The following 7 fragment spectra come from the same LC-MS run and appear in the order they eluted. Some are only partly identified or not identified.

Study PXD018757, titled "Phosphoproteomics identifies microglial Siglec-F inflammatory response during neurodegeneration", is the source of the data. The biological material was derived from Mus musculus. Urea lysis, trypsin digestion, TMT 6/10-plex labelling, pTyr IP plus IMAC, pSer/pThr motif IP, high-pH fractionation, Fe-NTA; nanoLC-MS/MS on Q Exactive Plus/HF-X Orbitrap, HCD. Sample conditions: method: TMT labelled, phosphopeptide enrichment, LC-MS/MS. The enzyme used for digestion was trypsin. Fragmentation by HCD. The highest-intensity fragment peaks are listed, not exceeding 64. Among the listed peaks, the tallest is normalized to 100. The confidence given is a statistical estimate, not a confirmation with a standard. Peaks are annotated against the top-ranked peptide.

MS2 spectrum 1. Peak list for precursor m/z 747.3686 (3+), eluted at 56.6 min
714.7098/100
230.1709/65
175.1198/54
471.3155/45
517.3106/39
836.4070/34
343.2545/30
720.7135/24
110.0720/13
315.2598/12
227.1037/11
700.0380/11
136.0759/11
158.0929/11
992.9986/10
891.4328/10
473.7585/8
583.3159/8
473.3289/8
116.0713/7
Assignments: 175.1198 [y1 +R] | 517.3106 [y5] | 473.7585 [y9 2+] | 343.2545 [b1 +(tmt)-L] | 471.3155 [b2 +Q] | 158.0929 [y1-NH3] | 836.4070 [y17-H3PO4 2+] | 315.2598 [a1] | 714.7098 [precursor-H3PO4 3+] | 227.1037 [int PE] | 230.1709 [tag ion]
Call: (tmt)-LQPEGQTSGS(ph)SRADGVSVR
Posterior probability: 0.35
Next best: (tmt)-LQPEGQTS(ph)GSSRADGVSVR [0.20]; (tmt)-LQPEGQT(ph)SGSSRADGVSVR [0.20]; (tmt)-LQPEGQTSGSS(ph)RADGVSVR [0.15]
The doubt is over which residue is modified.
Organism: Mus musculus
Observed mass: 2239.084 Da

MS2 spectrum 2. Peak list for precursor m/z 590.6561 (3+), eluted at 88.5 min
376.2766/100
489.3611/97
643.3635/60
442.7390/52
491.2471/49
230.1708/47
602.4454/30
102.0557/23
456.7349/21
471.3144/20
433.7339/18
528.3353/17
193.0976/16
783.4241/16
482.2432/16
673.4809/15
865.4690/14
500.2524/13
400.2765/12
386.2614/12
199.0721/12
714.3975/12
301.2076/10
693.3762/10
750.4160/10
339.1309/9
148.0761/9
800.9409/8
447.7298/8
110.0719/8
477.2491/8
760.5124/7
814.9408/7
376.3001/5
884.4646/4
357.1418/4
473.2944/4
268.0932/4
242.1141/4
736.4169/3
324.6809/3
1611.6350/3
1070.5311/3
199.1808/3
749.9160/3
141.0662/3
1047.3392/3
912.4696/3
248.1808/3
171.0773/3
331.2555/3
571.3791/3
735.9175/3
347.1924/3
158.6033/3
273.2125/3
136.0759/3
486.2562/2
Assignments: 376.2766 [y1 +K(tmt)] | 489.3611 [y2 +L] | 602.4454 [y3 +L] | 673.4809 [y4 +A] | 760.5124 [y5 +S] | 301.2076 [b1 +(tmt)-A] | 400.2765 [b2 +V] | 471.3144 [b3 +A] | 528.3353 [b4 +G] | 643.3635 [b5 +D] | 714.3975 [b6 +A] | 783.4241 [b7-H3PO4] | 912.4696 [b8-H3PO4] | 1070.5311 [b10-H3PO4] | 273.2125 [a1] | 102.0557 [imm E] | 230.1708 [tag ion]
Call: (tmt)-AVAGDAS(ph)ESALLK(tmt)
Posterior probability: 0.99
Next best: -
Modifications: a TMT 6/10/11-plex tag on the N-terminus, phosphorylation on S7 and a TMT 6/10/11-plex tag on K13
Organism: Mus musculus
Observed mass: 1768.946 Da

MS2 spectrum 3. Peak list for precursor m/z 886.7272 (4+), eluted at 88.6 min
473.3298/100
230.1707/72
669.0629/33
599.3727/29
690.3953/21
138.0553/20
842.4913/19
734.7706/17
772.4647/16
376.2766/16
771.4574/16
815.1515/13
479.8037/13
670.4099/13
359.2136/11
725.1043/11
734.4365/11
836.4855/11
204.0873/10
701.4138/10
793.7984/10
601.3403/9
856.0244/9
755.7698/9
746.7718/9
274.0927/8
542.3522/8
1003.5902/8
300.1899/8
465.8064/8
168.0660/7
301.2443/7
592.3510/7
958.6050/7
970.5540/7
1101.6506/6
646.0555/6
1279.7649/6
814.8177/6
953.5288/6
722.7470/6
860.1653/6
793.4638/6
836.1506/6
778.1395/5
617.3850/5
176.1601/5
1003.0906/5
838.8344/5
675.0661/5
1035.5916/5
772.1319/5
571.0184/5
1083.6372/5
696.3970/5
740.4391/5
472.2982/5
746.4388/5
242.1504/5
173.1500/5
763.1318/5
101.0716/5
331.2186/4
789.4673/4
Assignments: 376.2766 [y1 +K(tmt)] | 473.3298 [y2 +P] | 359.2136 [b1 +(tmt)-E] | 472.2982 [b2 +L] | 601.3403 [b3 +E] | 958.6050 [b4 +K(tmt)] | 479.8037 [b4 2+] | 592.3510 [b9 3+] | 542.3522 [y3-H3PO4] | 599.3727 [y4-H3PO4] | 300.1899 [y4-H3PO4 2+] | 670.4099 [y5-H3PO4] | 771.4574 [y6-H3PO4] | 842.4913 [y7-H3PO4] | 970.5540 [y8-H3PO4] | 1083.6372 [y9-H3PO4] | 1279.7649 [y11-H3PO4] | 331.2186 [a1] | 101.0716 [imm Q] | 230.1707 [tag ion]
Call: (tmt)-ELEK(tmt)PM(ox)QSK(tmt)PQS(ph)PVIQATAGS(ph)PK(tmt)
Posterior probability: 0.80
Next best: (tmt)-ELEK(tmt)PM(ox)QS(ph)K(tmt)PQSPVIQATAGS(ph)PK(tmt) [0.15]
The doubt is over which residue is modified.
Organism: Mus musculus
Observed mass: 3542.880 Da

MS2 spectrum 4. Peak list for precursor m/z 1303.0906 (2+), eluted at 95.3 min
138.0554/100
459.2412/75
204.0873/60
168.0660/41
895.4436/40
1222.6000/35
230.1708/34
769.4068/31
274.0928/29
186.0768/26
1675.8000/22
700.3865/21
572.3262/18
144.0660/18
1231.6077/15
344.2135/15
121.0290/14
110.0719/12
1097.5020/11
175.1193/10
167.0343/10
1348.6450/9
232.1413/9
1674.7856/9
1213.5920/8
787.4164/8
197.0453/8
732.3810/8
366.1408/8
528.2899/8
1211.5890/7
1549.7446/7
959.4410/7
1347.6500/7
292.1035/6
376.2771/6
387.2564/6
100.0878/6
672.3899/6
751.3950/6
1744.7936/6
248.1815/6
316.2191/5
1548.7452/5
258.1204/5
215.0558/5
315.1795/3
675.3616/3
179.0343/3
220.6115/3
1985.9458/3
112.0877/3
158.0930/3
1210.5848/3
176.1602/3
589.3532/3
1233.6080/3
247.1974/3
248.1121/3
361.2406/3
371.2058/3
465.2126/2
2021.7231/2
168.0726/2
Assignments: 175.1193 [y1 +R] | 232.1413 [y2 +G] | 959.4410 [y9] | 344.2135 [b1 +(tmt)-N] | 459.2412 [b2 +D] | 572.3262 [b3 +L] | 700.3865 [b4 +Q] | 787.4164 [b5 +S] | 158.0930 [y1-NH3] | 315.1795 [y3-CH4SO] | 528.2899 [y6-CH4SO] | 675.3616 [y7-CH4SO] | 732.3810 [y8-CH4SO] | 895.4436 [y9-CH4SO] | 1097.5020 [y11-CH4SO] | 1210.5848 [y12-CH4SO] | 1347.6500 [y13-CH4SO] | 769.4068 [b5-H2O] | 1233.6080 [b9-H3PO4] | 1548.7452 [b12-H3PO4] | 316.2191 [a1] | 672.3899 [a4] | 110.0719 [imm H] | 112.0877 [imm R-NH3] | 230.1708 [tag ion] | 1348.6450 [y13-CH4SO M+1] | 1549.7446 [b12-H3PO4 M+1]
Call: (tmt)-NDLQSPT(ph)EHISDYGFGGVM(ox)GR
Posterior probability: 0.55
Next best: (tmt)-NDLQSPTEHIS(ph)DYGFGGVM(ox)GR [0.30]; (tmt)-NDLQS(ph)PTEHISDYGFGGVM(ox)GR [0.05]
The doubt is over which residue is modified.
Organism: Mus musculus
Observed mass: 2604.167 Da

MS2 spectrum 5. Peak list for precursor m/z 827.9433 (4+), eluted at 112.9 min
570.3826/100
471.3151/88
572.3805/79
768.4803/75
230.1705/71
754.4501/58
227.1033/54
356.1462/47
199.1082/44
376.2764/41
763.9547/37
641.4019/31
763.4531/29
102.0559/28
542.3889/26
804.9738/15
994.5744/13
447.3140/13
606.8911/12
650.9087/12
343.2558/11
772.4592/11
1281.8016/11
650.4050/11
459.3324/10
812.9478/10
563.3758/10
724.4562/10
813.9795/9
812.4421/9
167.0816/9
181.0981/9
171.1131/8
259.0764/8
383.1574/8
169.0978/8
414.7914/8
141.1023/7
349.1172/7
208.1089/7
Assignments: 376.2764 [y1 +K(tmt)] | 459.3324 [y4 2+ +LAK(tmt)] | 572.3805 [y6 2+ +PE] | 812.4421 [y10 2+] | 343.2558 [b1 +(tmt)-L] | 471.3151 [b2 +Q] | 570.3826 [b3 +V] | 768.4803 [b5 +PT] | 994.5744 [b7 +PE] | 563.3758 [y6-H2O 2+] | 606.8911 [y7-H3PO4 2+] | 763.4531 [y10-H3PO4 2+] | 813.9795 [y11-H3PO4 2+] | 650.4050 [b4-NH3] | 542.3889 [a3] | 171.1131 [int PT-CO] | 181.0981 [int PT-H2O] | 199.1082 [int PT] | 227.1033 [int PE] | 349.1172 [int M(ox)SN] | 356.1462 [int PEE] | 102.0559 [imm E] | 230.1705 [tag ion] | 763.9547 [y10-H3PO4 2+ M+1] | 812.9478 [y10 2+ M+1]
Call: (tmt)-LQVPTPEEM(ox)SNLTPESS(ph)PELAK(tmt)K(tmt)
Posterior probability: 0.98
Next best: -
Modifications: a TMT 6/10/11-plex tag on the N-terminus, oxidation on M9, phosphorylation on S17, a TMT 6/10/11-plex tag on K22 and a TMT 6/10/11-plex tag on K23
Organism: Mus musculus
Observed mass: 3307.744 Da

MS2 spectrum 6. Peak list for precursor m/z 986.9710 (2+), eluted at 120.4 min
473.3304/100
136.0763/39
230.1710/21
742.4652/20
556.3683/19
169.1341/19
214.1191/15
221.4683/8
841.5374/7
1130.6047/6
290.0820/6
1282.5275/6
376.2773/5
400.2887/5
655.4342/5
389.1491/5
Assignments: 376.2773 [y1 +K(tmt)] | 473.3304 [y2 +P] | 655.4342 [b4] | 230.1710 [tag ion]
Call: (tmt)-LLAQHAT(ph)S(ph)EC(cam)PK(tmt)
Posterior probability: 0.90
Next best: -
Modifications: a TMT 6/10/11-plex tag on the N-terminus, phosphorylation on T7, phosphorylation on S8, carbamidomethylation on C10 and a TMT 6/10/11-plex tag on K12
Organism: Mus musculus
Observed mass: 1971.927 Da

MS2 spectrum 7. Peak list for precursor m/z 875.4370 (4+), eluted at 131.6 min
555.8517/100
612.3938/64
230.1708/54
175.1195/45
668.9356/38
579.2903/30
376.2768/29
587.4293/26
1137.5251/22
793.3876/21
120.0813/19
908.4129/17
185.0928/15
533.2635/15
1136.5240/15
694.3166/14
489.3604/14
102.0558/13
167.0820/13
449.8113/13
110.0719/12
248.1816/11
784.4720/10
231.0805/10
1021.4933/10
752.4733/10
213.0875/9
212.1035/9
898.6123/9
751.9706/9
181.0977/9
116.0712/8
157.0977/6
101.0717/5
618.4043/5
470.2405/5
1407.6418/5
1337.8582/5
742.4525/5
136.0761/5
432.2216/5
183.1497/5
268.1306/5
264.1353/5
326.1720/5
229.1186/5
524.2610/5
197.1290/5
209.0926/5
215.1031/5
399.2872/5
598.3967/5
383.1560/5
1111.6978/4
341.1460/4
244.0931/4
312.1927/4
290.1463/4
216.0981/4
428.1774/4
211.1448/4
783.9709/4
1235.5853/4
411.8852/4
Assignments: 175.1195 [y1 +R] | 290.1463 [y2 +D] | 181.0977 [y3 2+ +A] | 432.2216 [y4 +A] | 579.2903 [y5 +F] | 694.3166 [y6 +D] | 793.3876 [y7 +V] | 908.4129 [y8 +D] | 1021.4933 [y9 +L] | 1136.5240 [y10 +D] | 1235.5853 [y11 +V] | 1407.6418 [y13 +GD] | 587.4293 [b1 +(tmt)-K(tmt)] | 399.2872 [b3 2+ +PI] | 898.6123 [b4 +T] | 449.8113 [b4 2+] | 555.8517 [b6 2+ +PD] | 612.3938 [b7 2+ +L] | 668.9356 [b8 2+ +L] | 742.4525 [b9 2+ +M(ox)] | 783.9709 [b10-H3PO4 2+] | 157.0977 [int PS-CO] | 167.0820 [int PS-H2O] | 183.1497 [int PI-CO] | 185.0928 [int PS] | 211.1448 [int PI] | 213.0875 [int PD] | 215.1031 [int DV] | 216.0981 [int DQ-CO] | 229.1186 [int DL] | 244.0931 [int DQ] | 312.1927 [int PIT] | 326.1720 [int PDL] | 428.1774 [int PSDQ] | 101.0717 [imm Q] | 120.0813 [imm F] | 230.1708 [tag ion]
Call: (tmt)-K(tmt)PITPDLLM(ox)T(ph)PSDQGDVDLDVDFAADR
Posterior probability: 0.90
Next best: (tmt)-K(tmt)PITPDLLM(ox)TPS(ph)DQGDVDLDVDFAADR [0.05]
The doubt is over which residue is modified.
Modifications: a TMT 6/10/11-plex tag on the N-terminus, a TMT 6/10/11-plex tag on K1, oxidation on M9 and phosphorylation on T10
Organism: Mus musculus
Observed mass: 3497.719 Da